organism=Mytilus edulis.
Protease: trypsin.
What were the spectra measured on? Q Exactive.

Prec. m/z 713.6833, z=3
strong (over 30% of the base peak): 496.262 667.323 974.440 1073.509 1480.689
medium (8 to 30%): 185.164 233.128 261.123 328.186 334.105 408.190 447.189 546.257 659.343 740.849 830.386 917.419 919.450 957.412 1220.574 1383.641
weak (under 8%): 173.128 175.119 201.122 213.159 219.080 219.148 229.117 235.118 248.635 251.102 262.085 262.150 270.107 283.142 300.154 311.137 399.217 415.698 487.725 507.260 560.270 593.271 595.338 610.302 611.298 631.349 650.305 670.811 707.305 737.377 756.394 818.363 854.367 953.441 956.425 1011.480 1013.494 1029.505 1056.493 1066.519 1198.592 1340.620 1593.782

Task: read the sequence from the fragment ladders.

Precursor: m/z 713.6833; charge: 3+; neutral mass: 2138.028 Da.

y-ion series, C-terminus onward, starting at 19.018 (water plus a proton):
y1 175.119: +156.101 = R
y2 262.150: +87.031 = S
y4 496.262: +234.112 = possibly A + Y, or F + S, or H + P (order not shown)
y5 610.302: +114.040 = N
y6 667.323: +57.021 = G
y7 830.386: +163.063 = Y
y8 917.419: +87.033 = S
y9 974.440: +57.021 = G
y10 1073.509: +99.069 = V
y11 1220.574: +147.065 = F
y12 1383.641: +163.067 = Y
y13 1480.689: +97.048 = P
y14 1593.782: +113.093 = L/I
Last y ion to MH+: 545.25 = a gap, not read here

Start at 1.007 (a proton) and follow the b series from the N-terminus:
b2 213.159: +212.152 = possibly L/I + V (order not shown)
b3 328.186: +115.027 = D
b5 546.257: +218.071 = possibly A + M(+15.99), or M + S (order not shown)
b6 659.343: +113.086 = L/I
b7 756.394: +97.051 = P
b8 919.450: +163.056 = Y
b9 1066.519: +147.069 = F

Together the steps give {212.152}D{218.071}LPYFVGSYGN{234.112}SR, with each open stretch written as its mass. Any L could be I.

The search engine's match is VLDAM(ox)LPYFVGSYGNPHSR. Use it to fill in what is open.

VL accounts for the 212.152 gap (calc. 212.152).
AM(ox) accounts for the 218.071 gap (calc. 218.073).
PH accounts for the 234.112 gap (calc. 234.112).
The peptide's calculated mass is 2138.026 Da.

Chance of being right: 0.99
Interpreted peaks:
m/z 175.119: y1
m/z 262.150: y2
m/z 496.262: y4
m/z 248.635: y4 2+
m/z 610.302: y5
m/z 667.323: y6
m/z 830.386: y7
m/z 415.698: y7 2+
m/z 917.419: y8
m/z 974.440: y9
m/z 487.725: y9 2+
m/z 1073.509: y10
m/z 1220.574: y11
m/z 1383.641: y12
m/z 1480.689: y13
m/z 740.849: y13 2+
m/z 1593.782: y14
m/z 213.159: b2
m/z 328.186: b3
m/z 546.257: b5
m/z 659.343: b6
m/z 756.394: b7
m/z 919.450: b8
m/z 1066.519: b9
m/z 593.271: y5-NH3
m/z 650.305: y6-NH3
m/z 956.425: y9-H2O
m/z 957.412: y9-NH3
m/z 1056.493: y10-NH3
m/z 1011.480: y18-H2O 2+
m/z 185.164: a2
m/z 631.349: a6
m/z 201.122: LD-CO internal
m/z 219.080: AM(ox) internal
m/z 229.117: LD internal
m/z 233.128: PY-CO internal
m/z 235.118: PH internal
m/z 251.102: SY internal
m/z 261.123: PY internal
m/z 283.142: YF-CO internal
m/z 300.154: LDA internal
m/z 311.137: YF internal
m/z 334.105: DAM(ox) internal
m/z 408.190: PYF internal
m/z 447.189: LDAM(ox) internal
m/z 507.260: PYFV internal